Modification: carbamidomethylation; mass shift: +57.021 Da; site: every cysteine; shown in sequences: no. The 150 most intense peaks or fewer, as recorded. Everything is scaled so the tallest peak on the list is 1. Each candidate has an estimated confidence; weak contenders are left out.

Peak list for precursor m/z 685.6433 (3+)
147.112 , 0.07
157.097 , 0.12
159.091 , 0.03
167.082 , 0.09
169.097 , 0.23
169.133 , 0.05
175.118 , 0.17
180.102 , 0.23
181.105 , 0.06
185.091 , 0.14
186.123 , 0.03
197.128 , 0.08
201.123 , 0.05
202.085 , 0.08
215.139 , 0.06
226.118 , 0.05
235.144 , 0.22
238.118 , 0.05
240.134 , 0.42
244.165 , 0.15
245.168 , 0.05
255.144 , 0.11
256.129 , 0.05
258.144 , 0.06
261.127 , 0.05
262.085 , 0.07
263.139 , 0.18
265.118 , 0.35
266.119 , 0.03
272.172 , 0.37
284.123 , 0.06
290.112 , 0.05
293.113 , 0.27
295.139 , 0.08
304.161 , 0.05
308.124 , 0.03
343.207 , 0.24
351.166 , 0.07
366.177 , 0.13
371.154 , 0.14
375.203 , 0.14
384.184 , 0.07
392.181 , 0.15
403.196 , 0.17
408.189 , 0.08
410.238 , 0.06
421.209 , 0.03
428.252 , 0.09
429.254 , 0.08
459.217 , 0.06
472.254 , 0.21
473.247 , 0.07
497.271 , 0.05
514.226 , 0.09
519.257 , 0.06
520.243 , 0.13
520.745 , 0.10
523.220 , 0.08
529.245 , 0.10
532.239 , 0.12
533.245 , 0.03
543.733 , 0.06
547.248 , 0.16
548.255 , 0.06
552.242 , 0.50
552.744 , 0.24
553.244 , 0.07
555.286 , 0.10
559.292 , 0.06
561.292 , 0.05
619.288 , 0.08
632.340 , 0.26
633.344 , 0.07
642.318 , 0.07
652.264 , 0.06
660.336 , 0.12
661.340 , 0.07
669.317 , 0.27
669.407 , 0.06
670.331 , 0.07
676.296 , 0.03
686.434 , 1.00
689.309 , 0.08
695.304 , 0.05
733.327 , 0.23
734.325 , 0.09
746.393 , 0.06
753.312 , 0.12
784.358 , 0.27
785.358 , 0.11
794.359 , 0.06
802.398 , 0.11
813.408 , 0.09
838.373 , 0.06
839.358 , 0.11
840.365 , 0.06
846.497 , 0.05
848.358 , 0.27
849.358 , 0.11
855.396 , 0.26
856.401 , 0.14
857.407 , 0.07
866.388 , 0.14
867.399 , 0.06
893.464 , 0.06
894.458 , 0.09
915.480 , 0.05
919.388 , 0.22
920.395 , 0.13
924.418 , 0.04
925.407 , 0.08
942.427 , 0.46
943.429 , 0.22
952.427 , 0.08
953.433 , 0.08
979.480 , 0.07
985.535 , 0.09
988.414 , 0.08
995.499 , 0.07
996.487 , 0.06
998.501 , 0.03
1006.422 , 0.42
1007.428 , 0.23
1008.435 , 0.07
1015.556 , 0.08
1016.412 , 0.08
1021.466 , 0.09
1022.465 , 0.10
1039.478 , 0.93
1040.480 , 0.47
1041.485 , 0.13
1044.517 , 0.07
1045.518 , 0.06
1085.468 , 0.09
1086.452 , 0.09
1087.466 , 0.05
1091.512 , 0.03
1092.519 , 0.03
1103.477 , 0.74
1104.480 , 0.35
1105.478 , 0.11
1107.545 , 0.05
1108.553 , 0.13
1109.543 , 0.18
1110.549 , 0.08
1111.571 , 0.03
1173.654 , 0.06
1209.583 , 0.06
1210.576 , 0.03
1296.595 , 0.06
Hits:
* YEPAAYSGLPSADNM[Oxidation]EAPR, probability 99%
Modified residues: oxidation on M15 | Formula: C88H131N23O32S | Theoretical neutral mass: 2053.9051 Da | Share of listed intensity explained: 57% | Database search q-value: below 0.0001 | From protein: LMAN2 (MEDL_34638, A0A8S3SWR3) | Residues: 264-282 | Protein's organism: Mytilus edulis
What each peak is:
- y1+, 175.118
- y2+, 272.172
- y3+, 343.207
- y4+, 472.254
- y5+, 619.288
- y6+, 733.327
- y7+, 848.358
- y8+, 919.388
- y9+, 1006.422
- y10+, 1103.477
- y10++, 552.242
- b2+, 293.113
- b5+, 532.239
- b6+, 695.304
- b8+, 839.358
- b9+, 952.427
- y2-NH3+, 255.144
- y5-CH4SO+, 555.286
- y7-CH4SO+, 784.358
- y8-CH4SO+, 855.396
- y9-CH4SO+, 942.427
- y9-H2O+, 988.414
- y10-CH4SO+, 1039.478
- y10-H2O+, 1085.468
- y10-NH3+, 1086.452
- y10-CH4SO++, 520.243
- y10-NH3++, 543.733
- y12-CH4SO+, 1209.583
- b5-H2O+, 514.226
- a2+, 265.118
- int PSA-H2O, 238.118
- int PAA, 240.134
- int PSA, 256.129
- int SGL, 258.144
- int YSG-H2O, 290.112
- int YSG, 308.124
- int PSAD, 371.154
- int PAAY, 403.196
- int YSGL, 421.209
- int PAAYSG, 547.248
- a2+ M+1, 266.119
- y10-CH4SO++ M+1, 520.745
- b5+ M+1, 533.245
- int PAAYSG M+1, 548.255
- y10++ M+1, 552.744
- y10++ M+2, 553.244
- y6+ M+1, 734.325
- y7-CH4SO+ M+1, 785.358
- b8+ M+1, 840.365
- y7+ M+1, 849.358
- y8-CH4SO+ M+1, 856.401
- y8-CH4SO+ M+2, 857.407
- y8+ M+1, 920.395
- y9-CH4SO+ M+1, 943.429
- b9+ M+1, 953.433
- y9+ M+1, 1007.428
- y9+ M+2, 1008.435
- y10-CH4SO+ M+1, 1040.480
- y10-CH4SO+ M+2, 1041.485
- y10+ M+1, 1104.480
- y10+ M+2, 1105.478
- y12-CH4SO+ M+1, 1210.576

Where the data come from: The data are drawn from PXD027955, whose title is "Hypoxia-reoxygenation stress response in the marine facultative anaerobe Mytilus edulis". The sample under study is from Mytilus edulis. Sample conditions: material: digestive gland mitochondria; extract: phosphoprotein enrichment; treatment: hypoxia-reoxygenation (10 min anoxia, 15 min reoxygenation). Digestion: trypsin. Instrument of acquisition: Q Exactive.